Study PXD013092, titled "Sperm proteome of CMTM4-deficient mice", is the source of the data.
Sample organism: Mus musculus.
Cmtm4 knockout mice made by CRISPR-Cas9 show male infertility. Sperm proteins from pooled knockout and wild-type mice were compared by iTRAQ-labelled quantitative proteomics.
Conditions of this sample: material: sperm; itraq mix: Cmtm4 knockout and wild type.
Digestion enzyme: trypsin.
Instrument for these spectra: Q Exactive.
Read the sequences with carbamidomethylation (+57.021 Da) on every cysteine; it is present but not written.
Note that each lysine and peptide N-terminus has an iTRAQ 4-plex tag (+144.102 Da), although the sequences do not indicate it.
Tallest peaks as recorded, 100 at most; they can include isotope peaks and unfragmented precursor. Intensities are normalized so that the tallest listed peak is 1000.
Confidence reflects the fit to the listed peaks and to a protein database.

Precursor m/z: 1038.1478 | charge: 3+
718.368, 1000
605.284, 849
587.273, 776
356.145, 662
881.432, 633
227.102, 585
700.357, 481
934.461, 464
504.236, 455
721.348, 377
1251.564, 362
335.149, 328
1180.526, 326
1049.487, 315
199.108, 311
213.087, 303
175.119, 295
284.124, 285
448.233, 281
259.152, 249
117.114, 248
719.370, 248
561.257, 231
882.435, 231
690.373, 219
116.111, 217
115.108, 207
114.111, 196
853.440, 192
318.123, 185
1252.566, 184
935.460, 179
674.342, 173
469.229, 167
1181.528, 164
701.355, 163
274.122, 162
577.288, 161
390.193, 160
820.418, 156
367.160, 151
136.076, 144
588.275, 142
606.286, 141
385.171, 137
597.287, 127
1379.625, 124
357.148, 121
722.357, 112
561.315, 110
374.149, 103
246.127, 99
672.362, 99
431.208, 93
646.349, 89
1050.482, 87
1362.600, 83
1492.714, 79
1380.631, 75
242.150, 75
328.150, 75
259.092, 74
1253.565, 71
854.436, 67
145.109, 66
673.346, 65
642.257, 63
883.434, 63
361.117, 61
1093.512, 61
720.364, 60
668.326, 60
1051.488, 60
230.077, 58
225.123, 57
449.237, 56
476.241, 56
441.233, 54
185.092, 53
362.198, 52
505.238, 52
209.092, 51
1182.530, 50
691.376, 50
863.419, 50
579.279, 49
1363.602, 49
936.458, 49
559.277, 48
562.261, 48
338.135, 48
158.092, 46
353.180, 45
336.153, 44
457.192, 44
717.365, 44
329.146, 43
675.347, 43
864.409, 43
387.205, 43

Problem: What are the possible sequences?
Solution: NMNTLYPDATPEELQAMDNVCIICR, secure

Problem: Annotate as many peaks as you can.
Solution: 114.111 [tag reporter], 115.108 [tag reporter], 116.111 [tag reporter], 117.114 [tag reporter], 136.076 [imm. Y], 145.109 [tag ion], 158.092 [y1-17], 175.119 [y1], 185.092 [int PD-28], 199.108 [int TP], 209.092 [int PE-18], 213.087 [int PD], 227.102 [int PE], 230.077 [int DN], 242.150 [int LQ], 246.127 [int CI-28], 259.092 [int EE], 259.152 [b1], 274.122 [int CI], 284.124 [int PDA], 318.123 [y2-17], 328.150 [int TPE], 329.146 [int DNV], 335.149 [y2], 336.153 [y2 M+1], 338.135 [int PEE-18], 356.145 [int PEE], 357.148 [int PEE M+1], 361.117 [int MDN], 362.198 [a2], 374.149 [int NVC], 385.171 [int PDAT], 387.205 [int CII], 390.193 [b2], 431.208 [y3-17], 448.233 [y3], 449.237 [y3 M+1], 457.192 [int TPEE], 469.229 [int PEEL], 476.241 [a3], 504.236 [b3], 505.238 [b3 M+1], 561.315 [y4], 577.288 [a4], 587.273 [b4-18], 588.275 [b4-18 M+1], 597.287 [int PEELQ], 605.284 [b4], 606.286 [b4 M+1], 668.326 [int PEELQA], 690.373 [a5], 691.376 [a5 M+1], 700.357 [b5-18], 701.355 [b5-18 M+1], 718.368 [b5], 719.370 [b5 M+1], 721.348 [y5], 722.357 [y5 M+1], 820.418 [y6], 853.440 [a6], 854.436 [a6 M+1], 863.419 [b6-18], 864.409 [b6-17], 881.432 [b6], 882.435 [b6 M+1], 883.434 [b6 M+2], 934.461 [y7], 935.460 [y7 M+1], 936.458 [y7 M+2], 1049.487 [y8], 1050.482 [y8 M+1], 1051.488 [y8 M+2], 1093.512 [b8], 1180.526 [y9], 1181.528 [y9 M+1], 1182.530 [y9 M+2], 1251.564 [y10], 1252.566 [y10 M+1], 1253.565 [y10 M+2], 1362.600 [y11-17], 1363.602 [y11-17 M+1], 1379.625 [y11], 1380.631 [y11 M+1], 1492.714 [y12]

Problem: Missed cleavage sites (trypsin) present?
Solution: Missed sites: 0.

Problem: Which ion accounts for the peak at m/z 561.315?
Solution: At m/z 561.315: y4, corresponding to the last 4 residues (IICR), charge 1+.

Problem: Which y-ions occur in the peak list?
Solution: y1, y2, y3, y4, y5, y6, y7, y8, y9, y10, y11 and y12.